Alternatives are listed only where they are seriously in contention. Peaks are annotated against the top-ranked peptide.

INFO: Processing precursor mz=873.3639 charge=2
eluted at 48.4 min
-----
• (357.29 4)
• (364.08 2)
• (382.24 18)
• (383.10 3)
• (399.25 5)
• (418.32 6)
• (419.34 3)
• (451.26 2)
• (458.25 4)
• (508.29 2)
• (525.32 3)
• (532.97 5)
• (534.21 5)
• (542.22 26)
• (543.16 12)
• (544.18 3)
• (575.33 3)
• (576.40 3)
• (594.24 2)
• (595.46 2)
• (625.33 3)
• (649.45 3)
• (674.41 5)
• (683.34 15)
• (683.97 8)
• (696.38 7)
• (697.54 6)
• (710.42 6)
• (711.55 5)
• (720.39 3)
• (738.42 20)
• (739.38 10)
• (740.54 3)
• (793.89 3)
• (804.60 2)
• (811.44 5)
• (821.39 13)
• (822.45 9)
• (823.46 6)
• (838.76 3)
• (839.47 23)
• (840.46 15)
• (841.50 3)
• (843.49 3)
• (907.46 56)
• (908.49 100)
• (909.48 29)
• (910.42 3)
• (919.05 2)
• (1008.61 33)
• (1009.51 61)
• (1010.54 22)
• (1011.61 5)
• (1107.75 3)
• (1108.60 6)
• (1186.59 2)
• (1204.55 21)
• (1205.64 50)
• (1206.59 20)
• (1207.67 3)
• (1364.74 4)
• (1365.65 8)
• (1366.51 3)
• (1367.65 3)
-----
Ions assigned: 908.49 -> a7; 907.46 -> y7; 1008.61 -> y8; 542.22 -> b3; 839.47 -> b6; 1204.55 -> y10; 738.42 -> b5; 382.24 -> b2; 840.46 -> b6 13C; 821.39 -> b6-H2O; 543.16 -> b3 13C; 739.38 -> b5 13C; 696.38 -> y5; 418.32 -> y3; 710.42 -> a5; 811.44 -> a6; 1364.74 -> y11; 383.10 -> b2 13C; 720.39 -> b5-H2O; 1107.75 -> y9; 1186.59 -> y10-H2O
Top hit: YW(diox)C(cam)PVTPNYDQDR
Confidence: good
Also possible: none in contention
Modified residues: dioxidation on W2 and carbamidomethylation on C3
Formula: C76H104N20O26S
Bond coverage: 7 of 12
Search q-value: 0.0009
Order taken from the database: Y1-W2, P7-N8, Y9-D10, Q11-R13

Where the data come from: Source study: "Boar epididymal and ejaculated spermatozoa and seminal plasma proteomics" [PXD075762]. Sample species: Sus scrofa domesticus. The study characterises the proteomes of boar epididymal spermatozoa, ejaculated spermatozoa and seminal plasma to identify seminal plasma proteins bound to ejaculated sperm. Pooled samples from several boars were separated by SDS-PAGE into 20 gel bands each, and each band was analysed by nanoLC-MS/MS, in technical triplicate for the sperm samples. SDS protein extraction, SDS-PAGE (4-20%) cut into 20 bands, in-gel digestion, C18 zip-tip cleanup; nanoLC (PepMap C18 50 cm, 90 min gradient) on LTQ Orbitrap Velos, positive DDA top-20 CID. Recorded for this sample: strain: Pietrain; material: ejaculated spermatozoa; health: mature fertile; fraction: gel band 18; extract: SDS extraction, SDS-PAGE in-gel tryptic digest. Protein cleavage by trypsin. Instrument and fragmentation method: LTQ Orbitrap Velos, CID. MS2 resolution: low (0.5 m/z tolerance).